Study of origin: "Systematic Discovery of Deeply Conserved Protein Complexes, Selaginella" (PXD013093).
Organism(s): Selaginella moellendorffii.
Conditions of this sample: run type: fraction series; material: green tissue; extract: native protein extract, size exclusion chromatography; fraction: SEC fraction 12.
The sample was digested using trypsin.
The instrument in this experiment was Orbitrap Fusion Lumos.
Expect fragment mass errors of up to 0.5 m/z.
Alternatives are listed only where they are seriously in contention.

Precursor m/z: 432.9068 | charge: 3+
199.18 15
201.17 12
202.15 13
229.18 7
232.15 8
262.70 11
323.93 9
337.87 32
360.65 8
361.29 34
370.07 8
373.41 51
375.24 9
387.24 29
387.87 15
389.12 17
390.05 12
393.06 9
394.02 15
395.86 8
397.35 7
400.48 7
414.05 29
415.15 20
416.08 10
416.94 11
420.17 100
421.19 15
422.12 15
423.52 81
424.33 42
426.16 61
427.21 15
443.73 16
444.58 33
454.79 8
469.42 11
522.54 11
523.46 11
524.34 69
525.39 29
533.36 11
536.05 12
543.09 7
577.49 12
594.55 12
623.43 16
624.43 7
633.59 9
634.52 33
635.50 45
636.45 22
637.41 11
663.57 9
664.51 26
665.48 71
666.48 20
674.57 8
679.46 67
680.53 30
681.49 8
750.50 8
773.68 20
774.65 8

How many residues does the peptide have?
12 residues in total.

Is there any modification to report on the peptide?
No modifications to list.

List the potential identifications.
VIHAVGPVYEGR
Chance of being right: 0.99

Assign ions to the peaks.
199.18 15 ?
201.17 12 ?
202.15 13 ?
229.18 7 ?
232.15 8 y2+
262.70 11 ?
323.93 9 ?
337.87 32 b7++
360.65 8 ?
361.29 34 y3+
370.07 8 ?
373.41 51 ?
375.24 9 ?
387.24 29 b8++
387.87 15 ?
389.12 17 ?
390.05 12 ?
393.06 9 ?
394.02 15 ?
395.86 8 ?
397.35 7 ?
400.48 7 ?
414.05 29 ?
415.15 20 ?
416.08 10 ?
416.94 11 ?
420.17 100 ?
421.19 15 ?
422.12 15 ?
423.52 81 ?
424.33 42 ?
426.16 61 ?
427.21 15 ?
443.73 16 ?
444.58 33 ?
454.79 8 ?
469.42 11 ?
522.54 11 ?
523.46 11 ?
524.34 69 y4+
525.39 29 y4+ 13C
533.36 11 b10++
536.05 12 ?
543.09 7 y10++
577.49 12 b6+
594.55 12 ?
623.43 16 y5+
624.43 7 y5+ 13C
633.59 9 ?
634.52 33 ?
635.50 45 ?
636.45 22 ?
637.41 11 ?
663.57 9 ?
664.51 26 ?
665.48 71 ?
666.48 20 ?
674.57 8 b7+
679.46 67 ?
680.53 30 ?
681.49 8 ?
750.50 8 ?
773.68 20 b8+
774.65 8 b8+ 13C

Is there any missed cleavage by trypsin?
No.